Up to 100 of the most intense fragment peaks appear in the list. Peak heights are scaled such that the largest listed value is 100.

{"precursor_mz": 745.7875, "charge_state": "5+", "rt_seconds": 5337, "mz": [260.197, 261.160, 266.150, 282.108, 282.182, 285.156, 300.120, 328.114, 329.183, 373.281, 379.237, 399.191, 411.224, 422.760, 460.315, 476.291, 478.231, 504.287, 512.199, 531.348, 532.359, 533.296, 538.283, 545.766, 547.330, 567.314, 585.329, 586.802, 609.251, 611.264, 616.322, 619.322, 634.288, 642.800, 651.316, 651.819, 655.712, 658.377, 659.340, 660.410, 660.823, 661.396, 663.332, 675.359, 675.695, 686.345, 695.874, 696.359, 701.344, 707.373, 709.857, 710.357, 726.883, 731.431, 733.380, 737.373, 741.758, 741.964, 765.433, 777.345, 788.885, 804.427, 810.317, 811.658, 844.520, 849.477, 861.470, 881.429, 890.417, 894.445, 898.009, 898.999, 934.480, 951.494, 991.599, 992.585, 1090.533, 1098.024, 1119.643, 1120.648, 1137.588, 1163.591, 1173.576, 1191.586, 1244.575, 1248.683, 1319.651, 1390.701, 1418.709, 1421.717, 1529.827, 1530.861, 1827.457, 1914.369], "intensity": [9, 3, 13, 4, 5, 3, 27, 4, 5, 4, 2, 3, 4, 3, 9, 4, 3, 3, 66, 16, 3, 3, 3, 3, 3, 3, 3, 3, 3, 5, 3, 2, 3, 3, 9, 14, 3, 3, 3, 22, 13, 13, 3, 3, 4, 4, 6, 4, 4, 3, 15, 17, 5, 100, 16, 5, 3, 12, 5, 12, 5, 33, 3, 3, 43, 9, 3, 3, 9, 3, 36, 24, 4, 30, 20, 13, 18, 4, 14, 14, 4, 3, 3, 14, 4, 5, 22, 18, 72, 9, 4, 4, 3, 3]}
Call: TSC(cam)GNITRTVTQVPSDPDPPAPLAEGAFLAEASLLK picked at isotope +1, 90%
PTMs: carbamidomethylation on C3
Formula: C162H263N43O55S
Calculated mass: 3722.8825 Da
Share of listed intensity explained: 63%
Protein match: Zinc finger protein 687 (ZNF687, Q8N1G0)
Taxon: Homo sapiens
Neutral mass: 3723.901 Da (M+1 peak)
Explained peaks: 260.197 (y_2), 261.160 (int FL), 266.150 (int PPA), 282.108 (int PSD-18), 282.182 (int APL), 285.156 (int GNI), 300.120 (int PSD), 328.114 (int DPD), 329.183 (int NIT), 373.281 (y_3), 379.237 (int PAPL), 399.191 (int VPSD), 411.224 (int PLAE), 422.760 (y_8^2), 460.315 (y_4), 476.291 (int PPAPL), 478.231 (int PDPPA), 512.199 (int PSDPD), 531.348 (y_5), 545.766 (b_10^2), 609.251 (int PSDPDP), 651.316 (b_12-18^2), 651.819 (b_12-18^2+i), 701.344 (b_13-17^2), 709.857 (b_13^2), 710.357 (b_13^2+i), 731.431 (y_7), 765.433 (y_15^2), 844.520 (y_8), 849.477 (y_17^2), 890.417 (b_8), 898.009 (y_18^2), 1090.533 (b_10), 1098.024 (b_21^2), 1119.643 (y_11), 1120.648 (y_11+i), 1163.591 (a_11), 1173.576 (b_11-18), 1191.586 (b_11), 1248.683 (y_12), 1319.651 (b_12), 1418.709 (b_13)

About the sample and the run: Derived from Homo sapiens. Sample details: strain: U2OS; treatment: untreated; time: 0 h; extract: His10-SUMO-2 conjugate purification (denaturing). Digestion protease: trypsin. The fragmentation method was HCD.